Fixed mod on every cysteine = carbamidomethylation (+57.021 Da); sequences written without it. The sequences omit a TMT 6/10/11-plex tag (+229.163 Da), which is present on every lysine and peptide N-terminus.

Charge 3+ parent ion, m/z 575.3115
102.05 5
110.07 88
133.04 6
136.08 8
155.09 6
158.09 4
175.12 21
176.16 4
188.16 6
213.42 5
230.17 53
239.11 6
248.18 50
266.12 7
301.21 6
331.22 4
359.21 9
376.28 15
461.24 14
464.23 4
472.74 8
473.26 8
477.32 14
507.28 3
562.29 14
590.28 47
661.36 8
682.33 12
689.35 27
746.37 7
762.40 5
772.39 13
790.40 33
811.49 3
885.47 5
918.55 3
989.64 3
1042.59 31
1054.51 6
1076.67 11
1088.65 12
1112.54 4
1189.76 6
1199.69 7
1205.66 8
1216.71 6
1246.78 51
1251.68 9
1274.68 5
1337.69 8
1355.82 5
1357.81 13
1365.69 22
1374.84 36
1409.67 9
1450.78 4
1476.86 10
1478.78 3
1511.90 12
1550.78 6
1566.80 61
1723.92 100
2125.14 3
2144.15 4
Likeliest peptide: ENPKDYCIAR
Posterior probability: 0.90
Calculated monoisotopic mass: 1722.9129 Da; Bond coverage: 7 of 9; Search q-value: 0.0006; Organism: Homo sapiens; Precursor neutral mass: 1722.913 Da
Ion assignments:
102.05 5 immonium E
110.07 88 n/a
133.04 6 immonium C(cam)
136.08 8 immonium Y
155.09 6 n/a
158.09 4 y(1)-NH3
175.12 21 y(1)
176.16 4 n/a
188.16 6 n/a
213.42 5 n/a
230.17 53 cleaved tag
239.11 6 n/a
248.18 50 n/a
266.12 7 n/a
301.21 6 n/a
331.22 4 a(1)
359.21 9 b(1)
376.28 15 n/a
461.24 14 n/a
464.23 4 n/a
472.74 8 n/a
473.26 8 b(2)
477.32 14 n/a
507.28 3 n/a
562.29 14 n/a
590.28 47 n/a
661.36 8 n/a
682.33 12 y(5)
689.35 27 n/a
746.37 7 n/a
762.40 5 n/a
772.39 13 n/a
790.40 33 n/a
811.49 3 n/a
885.47 5 n/a
918.55 3 n/a
989.64 3 n/a
1042.59 31 b(5)
1054.51 6 n/a
1076.67 11 n/a
1088.65 12 n/a
1112.54 4 n/a
1189.76 6 n/a
1199.69 7 n/a
1205.66 8 b(6)
1216.71 6 n/a
1246.78 51 n/a
1251.68 9 y(8)
1274.68 5 n/a
1337.69 8 a(7)
1355.82 5 n/a
1357.81 13 n/a
1365.69 22 b(7)
1374.84 36 n/a
1409.67 9 n/a
1450.78 4 a(8)
1476.86 10 n/a
1478.78 3 b(8)
1511.90 12 n/a
1550.78 6 n/a
1566.80 61 n/a
1723.92 100 parent
2125.14 3 n/a
2144.15 4 n/a

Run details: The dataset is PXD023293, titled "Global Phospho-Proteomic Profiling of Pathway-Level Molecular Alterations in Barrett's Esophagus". organism=Homo sapiens. Experimental condition: material: esophageal biopsy; multiplexed: Barrett's esophagus, paired adjacent normal and non-Barrett's control biopsies. Proteolysis: trypsin. These spectra were measured on Q Exactive HF-X. Peaks come from MaxQuant's processed lists, in which most multiply charged fragments are given as 1+.